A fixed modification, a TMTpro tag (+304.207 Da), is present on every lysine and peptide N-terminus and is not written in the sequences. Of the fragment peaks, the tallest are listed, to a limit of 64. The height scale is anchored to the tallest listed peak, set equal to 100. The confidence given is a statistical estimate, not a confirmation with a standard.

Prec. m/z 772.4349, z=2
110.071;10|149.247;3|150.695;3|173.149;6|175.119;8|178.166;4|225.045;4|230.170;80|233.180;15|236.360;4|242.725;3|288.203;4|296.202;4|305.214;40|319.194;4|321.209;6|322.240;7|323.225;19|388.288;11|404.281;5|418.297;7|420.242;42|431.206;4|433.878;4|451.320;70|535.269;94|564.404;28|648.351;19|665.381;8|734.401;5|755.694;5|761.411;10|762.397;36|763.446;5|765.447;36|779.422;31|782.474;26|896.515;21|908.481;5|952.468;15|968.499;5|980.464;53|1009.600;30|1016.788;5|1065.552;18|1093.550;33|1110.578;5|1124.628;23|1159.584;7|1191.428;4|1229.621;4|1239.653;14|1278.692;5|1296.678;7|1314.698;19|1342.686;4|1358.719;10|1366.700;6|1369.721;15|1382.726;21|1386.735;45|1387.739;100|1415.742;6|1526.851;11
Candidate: DDLNW(diox)LK
Probability: 0.90
Other candidates: none
Modifications: dioxidation on W5; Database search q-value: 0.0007; Taxon: Mus musculus; Neutral mass: 1542.855 Da
Fragment assignments: [(451.320, "y1+ +K"), (564.404, "y2+ +L"), (782.474, "y3+ +W(diox)"), (896.515, "y4+ +N"), (1009.600, "y5+ +L"), (1124.628, "y6+ +D"), (420.242, "b1+ +D"), (535.269, "b2+ +D"), (648.351, "b3+ +L"), (762.397, "b4+ +N"), (980.464, "b5+ +W(diox)"), (1093.550, "b6+ +L"), (765.447, "y3-NH3+"), (734.401, "a4+"), (952.468, "a5+"), (1065.552, "a6+"), (305.214, "whole tag")]

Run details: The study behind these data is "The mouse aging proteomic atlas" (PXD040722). Sample from Mus musculus. The sample: strain: C57BL/6J; genotype: wild type; mixed in run: ages 6, 15, 24 and 30 months. Protein cleavage by trypsin. Source instrument: Orbitrap Fusion Lumos.